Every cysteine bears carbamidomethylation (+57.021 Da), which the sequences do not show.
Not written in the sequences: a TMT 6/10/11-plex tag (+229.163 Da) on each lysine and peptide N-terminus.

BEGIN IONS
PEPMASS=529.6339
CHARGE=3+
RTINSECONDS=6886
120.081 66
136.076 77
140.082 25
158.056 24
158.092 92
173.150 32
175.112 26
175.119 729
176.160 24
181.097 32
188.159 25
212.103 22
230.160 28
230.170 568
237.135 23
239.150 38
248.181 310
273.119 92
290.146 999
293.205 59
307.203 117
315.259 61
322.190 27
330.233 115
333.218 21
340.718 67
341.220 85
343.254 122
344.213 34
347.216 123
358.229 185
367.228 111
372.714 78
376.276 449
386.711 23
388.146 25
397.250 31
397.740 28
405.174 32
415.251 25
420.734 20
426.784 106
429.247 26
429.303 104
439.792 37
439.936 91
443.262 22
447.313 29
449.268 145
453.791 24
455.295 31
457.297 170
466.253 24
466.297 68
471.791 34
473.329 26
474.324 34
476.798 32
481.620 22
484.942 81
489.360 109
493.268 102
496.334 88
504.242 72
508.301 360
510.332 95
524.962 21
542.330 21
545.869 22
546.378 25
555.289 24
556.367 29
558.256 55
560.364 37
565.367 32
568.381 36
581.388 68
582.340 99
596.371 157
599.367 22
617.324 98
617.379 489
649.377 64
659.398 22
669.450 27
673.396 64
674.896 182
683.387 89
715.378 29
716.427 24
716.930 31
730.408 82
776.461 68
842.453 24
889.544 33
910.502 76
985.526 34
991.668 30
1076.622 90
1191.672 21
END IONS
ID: QVRPM[Oxidation]LLVDDR
Posterior probability: 99%
Mass error: -0.9 ppm
Matched intensity: 47%
Bonds covered: 9 of 10
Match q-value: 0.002
From protein: Haloacid dehalogenase-like hydrolase domain-containing protein 2 (HDHD2, Q9H0R4)
Taxon: Homo sapiens
Measured neutral mass: 1585.880 Da
Matched peaks: {"y1": 175.12, "y2": 290.15, "y3": 405.17, "y4": 504.24, "y5": 617.32, "y6": 730.41, "b1": 358.23, "b2": 457.30, "b3^2": 307.20, "b5^2": 429.25, "b7^2": 542.33, "b9^2": 649.38, "y1-NH3": 158.09, "y2-NH3": 273.12, "y3-NH3": 388.15, "y8-CH4SO": 910.50, "b3-NH3": 596.37, "b4-NH3^2": 347.22, "b5-NH3^2": 420.73, "a1": 330.23, "a2": 429.30, "parent-CH4SO^3": 508.30, "intact tag": 230.17}

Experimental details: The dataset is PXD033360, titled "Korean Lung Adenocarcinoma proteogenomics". Sample species: Homo sapiens. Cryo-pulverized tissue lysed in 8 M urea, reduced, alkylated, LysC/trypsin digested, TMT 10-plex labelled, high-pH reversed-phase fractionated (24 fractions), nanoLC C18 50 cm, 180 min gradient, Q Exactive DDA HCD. Conditions of this sample: material: lung tissue; clinical group: never-smoker lung adenocarcinoma without EGFR or ALK alteration; extract: tryptic peptides, high-pH reversed-phase fraction, global proteome; fraction: 15. Peptides were produced with trypsin as the protease. Spectra were acquired by HCD fragmentation; the instrument was Q Exactive.